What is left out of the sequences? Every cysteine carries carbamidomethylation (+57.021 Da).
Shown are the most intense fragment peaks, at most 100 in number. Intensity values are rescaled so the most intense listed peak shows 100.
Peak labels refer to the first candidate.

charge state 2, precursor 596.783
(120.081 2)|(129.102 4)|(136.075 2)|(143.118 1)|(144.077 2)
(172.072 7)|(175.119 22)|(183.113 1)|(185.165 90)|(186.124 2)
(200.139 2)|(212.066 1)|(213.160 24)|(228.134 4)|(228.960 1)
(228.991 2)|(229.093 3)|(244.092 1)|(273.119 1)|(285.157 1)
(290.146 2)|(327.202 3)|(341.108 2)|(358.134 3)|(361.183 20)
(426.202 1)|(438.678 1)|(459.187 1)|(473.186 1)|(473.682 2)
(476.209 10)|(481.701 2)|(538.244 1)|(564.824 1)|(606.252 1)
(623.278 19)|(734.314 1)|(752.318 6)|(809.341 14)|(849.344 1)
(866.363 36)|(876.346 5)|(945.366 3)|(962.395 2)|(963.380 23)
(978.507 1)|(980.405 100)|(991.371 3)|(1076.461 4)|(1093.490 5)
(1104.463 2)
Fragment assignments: 175.119 is y1 +R, 290.146 is y2 +D, 361.183 is y3 +A, 476.209 is y4 +D, 623.278 is y5 +F, 752.318 is y6 +E, 809.341 is y7 +G, 866.363 is y8 +G, 980.405 is y9 +N, 1093.490 is y10 +I, 213.160 is b2 +VI, 327.202 is b3 +N, 273.119 is y2-NH3, 459.187 is y4-NH3, 606.252 is y5-NH3, 734.314 is y6-H2O, 849.344 is y8-NH3, 962.395 is y9-H2O, 963.380 is y9-NH3, 481.701 is y9-H2O²⁺, 1076.461 is y10-NH3, 538.244 is y10-H2O²⁺, 185.165 is a2, 144.077 is NG-CO internal, 172.072 is NG internal, 200.139 is IN-CO internal, 228.134 is IN internal, 229.093 is NGG internal, 244.092 is GGE internal, 285.157 is ING internal, 358.134 is NGGE internal, 120.081 is immonium F
Peptide matches: {"VINGGEFDADR": "confident, 99%"}
Modified residues: none; Calculated mass: 1191.5520 Da; Share of listed intensity explained: 92%; Cleavages seen: 10 of 10

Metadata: Conditions of this sample: organism: Metallosphaera javensis; material: whole cells; treatment: none (host monoculture). Digestion protease: trypsin. How were the spectra acquired? On Orbitrap Exploris 480, using HCD.